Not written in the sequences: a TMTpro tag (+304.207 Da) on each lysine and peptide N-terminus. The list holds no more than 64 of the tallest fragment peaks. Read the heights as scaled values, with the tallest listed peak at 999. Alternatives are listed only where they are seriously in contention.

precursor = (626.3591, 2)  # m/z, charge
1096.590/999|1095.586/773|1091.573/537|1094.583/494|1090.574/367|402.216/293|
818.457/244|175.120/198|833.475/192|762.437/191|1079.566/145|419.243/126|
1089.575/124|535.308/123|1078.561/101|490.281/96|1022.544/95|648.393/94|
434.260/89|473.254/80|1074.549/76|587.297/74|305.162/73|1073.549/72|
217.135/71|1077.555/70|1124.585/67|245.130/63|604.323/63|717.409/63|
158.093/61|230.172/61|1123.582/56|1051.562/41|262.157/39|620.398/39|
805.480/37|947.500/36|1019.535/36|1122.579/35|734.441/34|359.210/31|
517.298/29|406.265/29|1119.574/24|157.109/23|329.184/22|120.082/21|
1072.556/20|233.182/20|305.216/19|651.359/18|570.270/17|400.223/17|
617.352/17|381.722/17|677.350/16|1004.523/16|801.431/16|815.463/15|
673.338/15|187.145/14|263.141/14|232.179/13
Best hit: ETINAPFR
Posterior probability: 0.99
PTMs: only the fixed ones
Calculated mass: 1250.6944 Da
Matched intensity: 35%
Backbone bonds with an ion: 6 of 7
Source protein: Leukocyte elastase inhibitor B (Serpinb1b, Q8VHP7)
Residues: 179-186
Residues the ladder does not order: P6-F7
Identified fragments:
1096.590/999 = ?|1095.586/773 = ?|1091.573/537 = ?|1094.583/494 = ?|1090.574/367 = ?|402.216/293 = y3-NH3|
818.457/244 = y7|175.120/198 = y1|833.475/192 = b5|762.437/191 = b4|1079.566/145 = ?|419.243/126 = y3|
1089.575/124 = ?|535.308/123 = b2|1078.561/101 = ?|490.281/96 = y4|1022.544/95 = ?|648.393/94 = b3|
434.260/89 = b1|473.254/80 = y4-NH3|1074.549/76 = ?|587.297/74 = y5-NH3|305.162/73 = y2-NH3|1073.549/72 = ?|
217.135/71 = ?|1077.555/70 = ?|1124.585/67 = ?|245.130/63 = ?|604.323/63 = y5|717.409/63 = y6|
158.093/61 = y1-NH3|230.172/61 = ?|1123.582/56 = ?|1051.562/41 = ?|262.157/39 = ?|620.398/39 = a3|
805.480/37 = a5|947.500/36 = ?|1019.535/36 = ?|1122.579/35 = ?|734.441/34 = a4|359.210/31 = y6++|
517.298/29 = b2-H2O|406.265/29 = a1|1119.574/24 = ?|157.109/23 = y1-H2O|329.184/22 = TIN internal|120.082/21 = imm. F|
1072.556/20 = ?|233.182/20 = ?|305.216/19 = tag ion|651.359/18 = ?|570.270/17 = ?|400.223/17 = TINA internal|
617.352/17 = p-H2O++|381.722/17 = ?|677.350/16 = ?|1004.523/16 = ?|801.431/16 = y7-NH3|815.463/15 = b5-H2O|
673.338/15 = ?|187.145/14 = ?|263.141/14 = ?|232.179/13 = ?

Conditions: Species sampled: Mus musculus. The peptides result from digestion with trypsin. The mass spectrometer used was Orbitrap Exploris 480, with HCD as the fragmentation method.